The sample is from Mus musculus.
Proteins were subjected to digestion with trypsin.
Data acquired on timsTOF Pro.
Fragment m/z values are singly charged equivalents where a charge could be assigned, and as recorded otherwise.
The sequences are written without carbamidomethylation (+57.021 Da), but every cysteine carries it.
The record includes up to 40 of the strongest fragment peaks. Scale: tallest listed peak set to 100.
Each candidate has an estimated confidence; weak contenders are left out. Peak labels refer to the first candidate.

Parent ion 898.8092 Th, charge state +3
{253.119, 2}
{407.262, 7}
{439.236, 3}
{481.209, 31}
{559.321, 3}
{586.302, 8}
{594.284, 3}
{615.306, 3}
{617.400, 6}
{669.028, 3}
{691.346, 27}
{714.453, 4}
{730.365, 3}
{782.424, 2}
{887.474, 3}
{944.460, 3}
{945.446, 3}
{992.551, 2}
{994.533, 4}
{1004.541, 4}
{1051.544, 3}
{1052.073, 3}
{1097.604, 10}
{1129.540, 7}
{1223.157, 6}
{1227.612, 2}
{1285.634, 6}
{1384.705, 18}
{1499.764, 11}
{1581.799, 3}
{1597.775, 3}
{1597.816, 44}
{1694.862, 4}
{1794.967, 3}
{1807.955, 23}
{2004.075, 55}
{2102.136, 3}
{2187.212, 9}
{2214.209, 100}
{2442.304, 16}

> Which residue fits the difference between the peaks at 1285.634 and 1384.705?
Spacing 99.071 -> valine (V), residue mass 99.068.

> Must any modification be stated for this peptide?
Negative.

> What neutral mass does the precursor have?
From (m/z − 1.00728) × 3 we get 2693.406 Da.

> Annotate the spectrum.
* 253.119 = y2
* 481.209 = y4
* 691.346 = y6
* 887.474 = y8
* 1097.604 = y10
* 730.365 = b6
* 944.460 = b8
* 1129.540 = b10
* 1285.634 = b12
* 1384.705 = b13
* 1597.816 = b15
* 1694.862 = b16
* 1807.955 = b17
* 2004.075 = b19
* 2214.209 = b21
* 2442.304 = b23
* 407.262 = int(VPIP)
* 439.236 = int(PLPM)
* 586.302 = int(PLPMF)
* 617.400 = int(PIPVPL)

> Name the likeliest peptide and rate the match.
KYAHMVDVGQVGVNVPIPVPLPMFS (0.99)